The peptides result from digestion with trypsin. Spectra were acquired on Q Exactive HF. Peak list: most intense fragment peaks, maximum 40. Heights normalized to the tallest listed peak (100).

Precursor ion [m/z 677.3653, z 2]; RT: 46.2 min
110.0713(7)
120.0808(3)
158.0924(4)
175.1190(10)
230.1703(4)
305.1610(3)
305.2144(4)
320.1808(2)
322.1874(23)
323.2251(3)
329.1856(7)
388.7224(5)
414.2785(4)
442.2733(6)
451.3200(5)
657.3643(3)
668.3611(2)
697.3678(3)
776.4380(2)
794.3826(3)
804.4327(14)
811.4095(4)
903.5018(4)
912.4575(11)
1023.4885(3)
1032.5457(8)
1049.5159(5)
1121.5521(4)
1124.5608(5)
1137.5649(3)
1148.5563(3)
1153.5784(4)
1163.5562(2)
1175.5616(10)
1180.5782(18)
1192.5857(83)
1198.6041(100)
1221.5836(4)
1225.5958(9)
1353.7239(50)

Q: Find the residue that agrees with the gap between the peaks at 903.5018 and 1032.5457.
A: The spacing of 129.0439 matches glutamate (E), whose residue mass is 129.0426.

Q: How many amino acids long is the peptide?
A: Residue count: 8.

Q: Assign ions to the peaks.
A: 175.12 (y1), 322.19 (y2), 697.37 (y5), 811.41 (y6), 912.46 (y7), 442.27 (b1), 657.36 (b3), 804.43 (b4), 903.50 (b5), 1032.55 (b6), 158.09 (y1-NH3), 305.16 (y2-NH3), 794.38 (y6-NH3), 414.28 (a1), 776.44 (a4), 668.36 (prec-H2O^2+), 1353.72 (prec), 110.07 (H immonium), 120.08 (F immonium), 305.21 (cleaved tag)

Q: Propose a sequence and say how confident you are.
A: (tmtpro)-HTNFVEFR, firm